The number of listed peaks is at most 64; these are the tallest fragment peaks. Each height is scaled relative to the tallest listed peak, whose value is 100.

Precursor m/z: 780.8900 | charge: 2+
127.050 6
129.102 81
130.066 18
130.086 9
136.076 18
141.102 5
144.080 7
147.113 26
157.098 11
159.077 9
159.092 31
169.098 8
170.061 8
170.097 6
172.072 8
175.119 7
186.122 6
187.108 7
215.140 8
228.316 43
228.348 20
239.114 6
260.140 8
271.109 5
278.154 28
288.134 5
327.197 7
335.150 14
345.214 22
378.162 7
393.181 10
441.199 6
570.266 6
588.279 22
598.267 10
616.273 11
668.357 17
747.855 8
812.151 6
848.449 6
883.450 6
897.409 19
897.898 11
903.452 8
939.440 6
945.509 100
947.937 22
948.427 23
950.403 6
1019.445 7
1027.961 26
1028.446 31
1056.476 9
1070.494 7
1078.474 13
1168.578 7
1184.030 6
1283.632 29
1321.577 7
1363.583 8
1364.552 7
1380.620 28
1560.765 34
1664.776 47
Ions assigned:
  147.113 y1
  278.154 y2
  393.181 y3
  848.449 y8
  945.509 y9
  378.162 b3
  616.273 b5
  1283.632 b12
  129.102 y1-H2O
  130.086 y1-NH3
  598.267 b5-H2O
  187.108 a2
  588.279 a5
  1560.765 parent
  136.076 imm Y
Candidate: VDYTHPGITAIDMK
Conf.: 90%
Close rivals: none in contention
Chemical formula: C69H109N17O22S
Precursor mass error: +0.0 ppm
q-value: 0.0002
Protein match: Class B acid phosphatase (aphA, A0AAX2J241)
Location: 27-40
Species: Kingella kingae
Order not shown by the fragments: V1-Y3, T4-H5, G7-I11

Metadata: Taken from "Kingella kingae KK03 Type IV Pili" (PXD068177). Sample source (organism): Kingella kingae PYKK081. Experimental condition: strain: KK03; genotype: wild type; material: purified type IV pili; medium: chocolate agar. The peptides come from proteins digested with trypsin. Acquired on Orbitrap Exploris 480.